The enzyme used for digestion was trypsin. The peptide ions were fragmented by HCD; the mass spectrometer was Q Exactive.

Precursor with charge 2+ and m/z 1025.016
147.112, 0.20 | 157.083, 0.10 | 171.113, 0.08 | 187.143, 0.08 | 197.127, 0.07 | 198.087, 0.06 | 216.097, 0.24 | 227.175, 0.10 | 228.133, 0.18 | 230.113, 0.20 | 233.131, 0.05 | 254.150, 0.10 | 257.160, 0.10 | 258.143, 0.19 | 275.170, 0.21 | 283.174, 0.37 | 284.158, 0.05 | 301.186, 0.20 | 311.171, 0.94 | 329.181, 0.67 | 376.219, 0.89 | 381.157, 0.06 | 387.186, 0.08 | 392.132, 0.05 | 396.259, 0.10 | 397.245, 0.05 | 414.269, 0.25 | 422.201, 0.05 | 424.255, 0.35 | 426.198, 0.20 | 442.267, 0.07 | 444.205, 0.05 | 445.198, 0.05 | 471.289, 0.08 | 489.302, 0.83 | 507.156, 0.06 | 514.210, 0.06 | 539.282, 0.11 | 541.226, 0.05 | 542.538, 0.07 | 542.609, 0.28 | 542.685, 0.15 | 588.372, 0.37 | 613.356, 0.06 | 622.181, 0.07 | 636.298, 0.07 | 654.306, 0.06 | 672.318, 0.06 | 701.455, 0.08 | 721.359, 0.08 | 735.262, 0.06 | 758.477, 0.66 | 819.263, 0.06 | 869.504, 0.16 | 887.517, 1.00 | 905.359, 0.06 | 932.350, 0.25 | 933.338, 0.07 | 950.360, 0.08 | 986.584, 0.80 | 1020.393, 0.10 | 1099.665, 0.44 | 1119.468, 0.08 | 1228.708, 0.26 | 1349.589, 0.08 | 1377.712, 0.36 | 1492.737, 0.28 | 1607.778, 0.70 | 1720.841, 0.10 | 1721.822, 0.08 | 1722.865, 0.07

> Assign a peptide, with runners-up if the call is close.
LGGTIDDC[+45.9877]ELVEGLVLTQK, 99%

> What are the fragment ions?
147.112 (y(1)), 171.113 (b(2)), 198.087 (internal GGT-H2O), 216.097 (internal GGT), 228.133 (b(3)), 230.113 (internal TQ), 257.160 (y(2)-H2O), 258.143 (y(2)-NH3), 275.170 (y(2)), 301.186 (a(4)), 311.171 (b(4)-H2O), 329.181 (b(4)), 376.219 (y(3)), 387.186 (internal GTID), 392.132 (internal C[+45.9877]EL), 414.269 (a(5)), 424.255 (b(5)-H2O), 442.267 (b(5)), 471.289 (y(4)-H2O), 489.302 (y(4)), 507.156 (internal DC[+45.9877]EL), 539.282 (b(6)-H2O), 588.372 (y(5)), 654.306 (b(7)-H2O), 672.318 (b(7)), 701.455 (y(6)), 758.477 (y(7)), 869.504 (y(8)-H2O), 887.517 (y(8)), 932.350 (b(9)-H2O), 950.360 (b(9)), 986.584 (y(9)), 1099.665 (y(10)), 1228.708 (y(11)), 1377.712 (y(12)), 1492.737 (y(13)), 1607.778 (y(14)), 1720.841 (y(15))

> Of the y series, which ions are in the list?
y1, y2, y3, y4, y5, y6, y7, y8, y9, y10, y11, y12, y13, y14 and y15.

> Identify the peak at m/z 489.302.
The peak at m/z 489.302 is assigned to y(4), which represents the last 4 residues (LTQK), charge 1+.

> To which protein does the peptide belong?
T-complex protein 1 subunit delta (CCT4, P50991), residues 214 to 232.